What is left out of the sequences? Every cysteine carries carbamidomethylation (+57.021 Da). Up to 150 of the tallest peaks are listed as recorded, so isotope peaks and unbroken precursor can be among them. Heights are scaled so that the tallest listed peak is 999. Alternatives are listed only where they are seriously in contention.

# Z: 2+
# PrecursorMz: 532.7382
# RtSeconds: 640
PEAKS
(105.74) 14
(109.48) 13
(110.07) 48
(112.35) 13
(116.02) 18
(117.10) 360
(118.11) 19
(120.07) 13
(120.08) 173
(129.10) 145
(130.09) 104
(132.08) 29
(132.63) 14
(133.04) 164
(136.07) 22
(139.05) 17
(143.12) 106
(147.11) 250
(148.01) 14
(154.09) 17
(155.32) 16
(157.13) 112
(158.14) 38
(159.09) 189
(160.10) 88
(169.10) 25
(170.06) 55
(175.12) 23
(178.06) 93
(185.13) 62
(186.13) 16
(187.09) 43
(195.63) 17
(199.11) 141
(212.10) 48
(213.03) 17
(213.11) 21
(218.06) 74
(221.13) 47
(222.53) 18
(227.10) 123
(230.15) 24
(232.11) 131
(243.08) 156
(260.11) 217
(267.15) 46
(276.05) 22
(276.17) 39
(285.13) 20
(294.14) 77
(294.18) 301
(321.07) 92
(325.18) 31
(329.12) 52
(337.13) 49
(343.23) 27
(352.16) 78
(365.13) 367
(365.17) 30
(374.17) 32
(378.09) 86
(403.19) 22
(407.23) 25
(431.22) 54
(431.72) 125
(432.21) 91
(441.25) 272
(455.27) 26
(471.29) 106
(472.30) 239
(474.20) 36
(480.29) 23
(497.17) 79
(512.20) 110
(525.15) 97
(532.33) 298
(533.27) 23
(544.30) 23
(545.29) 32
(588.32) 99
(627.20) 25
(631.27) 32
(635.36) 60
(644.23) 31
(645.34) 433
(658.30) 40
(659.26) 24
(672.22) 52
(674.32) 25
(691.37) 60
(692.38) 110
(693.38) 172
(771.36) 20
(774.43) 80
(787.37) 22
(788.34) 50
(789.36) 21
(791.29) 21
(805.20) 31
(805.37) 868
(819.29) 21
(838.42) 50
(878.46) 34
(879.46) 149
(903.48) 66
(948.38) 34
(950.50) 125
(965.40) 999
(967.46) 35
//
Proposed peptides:
1. VCCGFFFK (prob. 99%)
Modifications: only the fixed ones
Molecular formula: C50H69N11O11S2
Precursor mass error: -0.1 ppm
Matched intensity: 51%
Ion assignments:
120.08 imm(F)
129.10 y(1)-H2O
130.09 y(1)-NH3
133.04 imm(C(cam))
147.11 y(1)
218.06 int(CG)
232.11 a(2)
260.11 b(2)
276.17 y(2)-H2O
294.18 y(2)
321.07 int(CC)
352.16 int(GFF)
365.13 int(CGF)
378.09 int(CCG)
403.19 y(6)^2
441.25 y(3)
512.20 int(CGFF)
525.15 int(CCGF)
588.32 y(4)
645.34 y(5)
788.34 y(6)-NH3
805.37 y(6)
965.40 y(7)

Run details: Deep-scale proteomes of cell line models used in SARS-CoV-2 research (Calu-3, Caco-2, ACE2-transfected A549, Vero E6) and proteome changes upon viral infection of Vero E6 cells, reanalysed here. Digestion was done with trypsin. These spectra were measured on Orbitrap Fusion Lumos.